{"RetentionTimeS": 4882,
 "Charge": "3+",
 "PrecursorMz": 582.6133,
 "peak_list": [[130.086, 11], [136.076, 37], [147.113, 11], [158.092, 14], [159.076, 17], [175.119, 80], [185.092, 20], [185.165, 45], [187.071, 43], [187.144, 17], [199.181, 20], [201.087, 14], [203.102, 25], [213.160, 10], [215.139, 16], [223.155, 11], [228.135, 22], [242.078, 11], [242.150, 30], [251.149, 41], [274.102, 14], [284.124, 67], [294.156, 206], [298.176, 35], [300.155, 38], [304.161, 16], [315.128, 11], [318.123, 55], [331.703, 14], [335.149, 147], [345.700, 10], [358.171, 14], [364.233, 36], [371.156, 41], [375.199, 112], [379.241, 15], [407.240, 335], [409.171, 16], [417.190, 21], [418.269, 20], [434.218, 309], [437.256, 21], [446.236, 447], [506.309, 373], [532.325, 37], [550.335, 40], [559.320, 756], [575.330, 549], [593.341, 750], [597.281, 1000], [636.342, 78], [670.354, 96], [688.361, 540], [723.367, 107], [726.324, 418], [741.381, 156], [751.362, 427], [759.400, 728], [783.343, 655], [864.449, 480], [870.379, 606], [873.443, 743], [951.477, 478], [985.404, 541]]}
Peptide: (+43.01)-LHLVSPADSGEYVC(+57.02)R
ID confidence: good
Elemental formula: C74H116N22O25S | Precursor error: -1.3 ppm | Share of listed intensity explained: 53% | Protein: Basement membrane-specific heparan sulfate proteoglycan core protein (HSPG2, P98160) | Species: Homo sapiens | Measured neutral mass: 1744.818 Da | Residues the ladder does not order: L1-H2
Ions assigned:
| m/z | ion |
|---|---|
| 136.076 | imm. Y |
| 158.092 | y1-NH3 |
| 159.076 | AD-CO internal |
| 175.119 | y1 |
| 185.092 | SP internal |
| 185.165 | LV-CO internal |
| 187.071 | AD internal |
| 213.160 | LV internal |
| 223.155 | HL-CO internal |
| 251.149 | HL internal |
| 274.102 | ADS internal |
| 284.124 | PAD internal |
| 294.156 | b2 |
| 318.123 | y2-NH3 |
| 335.149 | y2 |
| 345.700 | b6++ |
| 371.156 | SPAD internal |
| 379.241 | a3 |
| 407.240 | b3 |
| 417.190 | y3-NH3 |
| 434.218 | y3 |
| 506.309 | b4 |
| 575.330 | b5-H2O |
| 593.341 | b5 |
| 597.281 | y4 |
| 726.324 | y5 |
| 783.343 | y6 |
| 870.379 | y7 |
| 985.404 | y8 |

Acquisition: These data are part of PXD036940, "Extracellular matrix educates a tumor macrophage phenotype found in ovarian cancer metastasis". The origin of the sample is Homo sapiens. Recorded for this sample: clinical group: ovarian cancer metastasis; extract: ECM enrichment, urea solubilization, trypsin digest. Digestion was done with trypsin. The data come from Q Exactive.